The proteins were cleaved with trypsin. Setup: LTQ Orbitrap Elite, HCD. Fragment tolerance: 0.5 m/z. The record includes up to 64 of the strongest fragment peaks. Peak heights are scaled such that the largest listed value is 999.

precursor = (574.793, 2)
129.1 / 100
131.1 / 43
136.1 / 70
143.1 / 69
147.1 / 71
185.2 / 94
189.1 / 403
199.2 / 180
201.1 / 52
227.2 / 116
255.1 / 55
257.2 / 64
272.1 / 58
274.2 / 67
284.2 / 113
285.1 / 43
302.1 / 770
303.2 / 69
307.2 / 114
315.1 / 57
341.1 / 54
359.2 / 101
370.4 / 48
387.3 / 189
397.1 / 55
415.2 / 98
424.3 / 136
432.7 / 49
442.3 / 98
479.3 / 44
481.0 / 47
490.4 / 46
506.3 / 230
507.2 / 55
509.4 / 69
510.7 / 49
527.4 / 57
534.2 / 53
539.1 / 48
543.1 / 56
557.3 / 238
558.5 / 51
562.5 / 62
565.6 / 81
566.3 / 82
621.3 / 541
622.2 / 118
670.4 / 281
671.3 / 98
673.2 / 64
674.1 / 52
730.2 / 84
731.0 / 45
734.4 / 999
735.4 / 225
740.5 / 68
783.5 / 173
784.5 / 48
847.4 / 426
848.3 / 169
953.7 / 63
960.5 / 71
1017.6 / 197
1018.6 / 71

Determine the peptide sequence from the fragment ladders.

The neutral mass calculated from the precursor m/z 574.793 and charge 2+ is 1147.571 Da.

y series, read from the C-terminus, beginning at water plus a proton (19.018):
y2 272.1: +253.1 = a gap that could be P + R
y3 359.2: +87.1 = S
y4 506.3: +147.1 = perhaps F, or M(+15.99)
y5 621.3: +115.0 = D
y6 734.4: +113.1 = L/I
y7 847.4: +113.0 = L/I
y8 960.5: +113.1 = L/I
y9 1017.6: +57.1 = G
From the last y ion to the whole peptide (MH+): 131.0 = M

b series, read from the N-terminus, beginning at a proton (1.007):
b2 189.1: +188.1 = a gap that could be G + M, or S + T
b3 302.1: +113.0 = L/I
b4 415.2: +113.1 = L/I

Partial sequence: MGLLLD{147.1}S{253.1}. L = Leu or Ile.

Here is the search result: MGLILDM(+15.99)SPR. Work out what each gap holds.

147.1 = M(+15.99) (calculated 147.035)
253.1 = PR (calculated 253.154)
The peptide's calculated mass is 1147.573 Da.

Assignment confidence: very strong
Assigned peaks: y2 = 272.1, y3 = 359.2, y4 = 506.3, y5 = 621.3, y6 = 734.4, y7 = 847.4, y7^2 = 424.3, y8 = 960.5, y8^2 = 481.0, y9 = 1017.6, y9^2 = 509.4, b2 = 189.1, b3 = 302.1, b4 = 415.2, y2-NH3 = 255.1, b3-H2O = 284.2, a3 = 274.2, a4 = 387.3, precursor-H2O^2 = 565.6, y4 isotope = 507.2, y5 isotope = 622.2, y6 isotope = 735.4, y7 isotope = 848.3, y9 isotope = 1018.6